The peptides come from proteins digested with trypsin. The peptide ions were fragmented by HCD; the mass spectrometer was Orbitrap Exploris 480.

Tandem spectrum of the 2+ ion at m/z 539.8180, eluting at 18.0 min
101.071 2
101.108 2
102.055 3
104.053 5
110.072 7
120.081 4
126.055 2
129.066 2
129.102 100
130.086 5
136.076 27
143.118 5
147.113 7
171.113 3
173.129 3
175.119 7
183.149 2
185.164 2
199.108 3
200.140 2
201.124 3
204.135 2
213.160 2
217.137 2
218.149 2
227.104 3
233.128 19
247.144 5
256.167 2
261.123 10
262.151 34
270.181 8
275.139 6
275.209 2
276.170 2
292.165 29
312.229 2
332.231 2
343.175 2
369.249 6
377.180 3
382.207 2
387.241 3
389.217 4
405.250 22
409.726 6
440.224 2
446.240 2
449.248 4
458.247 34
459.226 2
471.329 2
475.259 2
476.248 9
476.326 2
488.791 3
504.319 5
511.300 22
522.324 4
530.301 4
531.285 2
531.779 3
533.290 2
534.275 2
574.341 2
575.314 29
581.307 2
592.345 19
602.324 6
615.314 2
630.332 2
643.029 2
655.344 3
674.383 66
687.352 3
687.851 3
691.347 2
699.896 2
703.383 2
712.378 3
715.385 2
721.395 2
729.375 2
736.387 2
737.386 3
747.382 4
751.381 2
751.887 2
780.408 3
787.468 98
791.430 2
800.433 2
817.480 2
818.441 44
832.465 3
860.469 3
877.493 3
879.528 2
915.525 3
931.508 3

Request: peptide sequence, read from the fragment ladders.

The precursor sits at m/z 539.8180 with charge 2+, so the neutral mass is 1077.621 Da.

y series, read from the C-terminus, beginning at water plus a proton (19.018):
y1 175.119: +156.101 = R
y2 262.151: +87.032 = S
y3 377.180: +115.029 = D
y4 476.248: +99.068 = V
y5 575.314: +99.066 = V
y6 674.383: +99.069 = V
y7 787.468: +113.085 = L/I
Intact peptide (MH+) less the final y ion: 291.16 = a mass that would fit K + Y

b series, read from the N-terminus, starting from a proton (1.007):
b2 292.165: +291.158 = a mass that would fit K + Y
b3 405.250: +113.085 = L/I
b4 504.319: +99.069 = V
b(n) 817.480: +313.161 = unidentified residues
Last b ion to whole peptide (MH+, less water): 243.14 = a mass that would fit D + K, or R + S

Putting the steps together: <291.158>LVVVDSR. This is not a full sequence. L stands for leucine or isoleucine, which have the same mass.

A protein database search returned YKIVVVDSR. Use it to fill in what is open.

291.158 Da is YK, whose residues add up to 291.158.
Whole peptide: calculated 1077.618 Da, measured 1077.621.

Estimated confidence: 0.99
Peak labels: 175.119 = y1 | 262.151 = y2 | 377.180 = y3 | 476.248 = y4 | 575.314 = y5 | 674.383 = y6 | 787.468 = y7 | 292.165 = b2 | 405.250 = b3 | 504.319 = b4 | 817.480 = b7 | 275.139 = b2-17 | 387.241 = b3-18 | 476.326 = a4 | 185.164 = internal-IV-28 | 213.160 = internal-IV | 312.229 = internal-IVV | 101.108 = imm(K) | 136.076 = imm(Y)